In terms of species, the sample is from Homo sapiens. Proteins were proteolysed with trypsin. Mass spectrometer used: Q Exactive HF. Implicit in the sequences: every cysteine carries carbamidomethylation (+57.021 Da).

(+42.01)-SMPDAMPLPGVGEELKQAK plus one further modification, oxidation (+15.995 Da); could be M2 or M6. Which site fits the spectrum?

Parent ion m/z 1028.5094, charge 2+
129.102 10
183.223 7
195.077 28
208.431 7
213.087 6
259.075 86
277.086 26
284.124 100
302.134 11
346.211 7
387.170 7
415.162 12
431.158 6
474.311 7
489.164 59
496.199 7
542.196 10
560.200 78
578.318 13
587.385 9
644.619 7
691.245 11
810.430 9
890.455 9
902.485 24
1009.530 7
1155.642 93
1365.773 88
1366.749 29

Take b2 at 277.086, b4 at 489.164 and b5 at 560.200: this evidence fits M2 and not M6. Answer: M2 ((+42.01)-SM(+15.99)PDAMPLPGVGEELKQAK).

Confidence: secure
Fragment annotation: y1-H2O 129.102; b2-CH4SO 213.087; b2-H2O 259.075; b2 277.086; PDA internal 284.124; y3 346.211; PDAM internal 415.162; M(+15.99)PDA internal 431.158; y4 474.311; b4 489.164; b5-H2O 542.196; b5 560.200; y11++ 578.318; y5 587.385; b6 691.245; y17++ 890.455; y8 902.485; y11 1155.642; y13 1365.773